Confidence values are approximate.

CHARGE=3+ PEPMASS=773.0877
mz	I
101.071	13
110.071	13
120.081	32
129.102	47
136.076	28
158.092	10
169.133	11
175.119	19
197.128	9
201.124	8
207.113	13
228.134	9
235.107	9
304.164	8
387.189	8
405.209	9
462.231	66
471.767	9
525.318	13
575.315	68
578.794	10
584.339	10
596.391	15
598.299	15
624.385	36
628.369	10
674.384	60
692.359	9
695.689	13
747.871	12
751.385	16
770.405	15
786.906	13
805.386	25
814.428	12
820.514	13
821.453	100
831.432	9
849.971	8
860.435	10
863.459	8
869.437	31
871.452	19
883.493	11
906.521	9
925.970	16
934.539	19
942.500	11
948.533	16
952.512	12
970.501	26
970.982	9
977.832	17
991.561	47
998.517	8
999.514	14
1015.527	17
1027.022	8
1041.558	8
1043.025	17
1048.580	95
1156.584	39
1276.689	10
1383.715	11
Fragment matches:
| m/z | ion |
|---|---|
| 175.119 | y1 +R |
| 304.164 | y2 +E |
| 405.209 | y3 +T |
| 462.231 | y4 +G |
| 575.315 | y5 +L |
| 674.384 | y6 +V |
| 821.453 | y7 +F |
| 934.539 | y8 +L |
| 991.561 | y9 +G |
| 1048.580 | y10 +G |
| 1276.689 | y12 +DL |
| 387.189 | b4 |
| 628.369 | b6 +KL |
| 814.428 | b8 +GE |
| 871.452 | b9 +G |
| 1041.558 | b11 +VA |
| 1156.584 | b12 +D |
| 578.794 | b12²⁺ |
| 1383.715 | b15 +LGG |
| 692.359 | b15²⁺ |
| 158.092 | y1-NH3 |
| 952.512 | b10-H2O |
| 863.459 | b18-NH3²⁺ |
| 228.134 | internal GVA |
| 120.081 | imm F |
Peptide call: GTDIKLGEGVADLGGLFVLGTER [high]
Mods: none | Theoretical neutral mass: 2316.2325 Da | Precursor mass error: +3.8 ppm | Intensity explained: 54% | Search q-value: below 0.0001 | Source protein: Protein translocase subunit SecA (secA, B2UPV6) | Location: 683-705 | Residues the ladder does not order: G1-I4, K5-L6, G7-E8, V10-A11

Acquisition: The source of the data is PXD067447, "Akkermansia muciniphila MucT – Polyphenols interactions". Taxon: Akkermansia muciniphila ATCC BAA-835. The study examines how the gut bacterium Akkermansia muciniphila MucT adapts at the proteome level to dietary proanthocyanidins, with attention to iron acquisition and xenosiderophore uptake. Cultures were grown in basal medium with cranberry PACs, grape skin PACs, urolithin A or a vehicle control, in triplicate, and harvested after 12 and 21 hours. Experimental condition: strain: MucT (ATCC BAA-835); material: cells; medium: basal medium; treatment: vehicle control; time: 12 h. The digesting enzyme was trypsin. The instrument in this experiment was Orbitrap Exploris 480; ions were fragmented by HCD.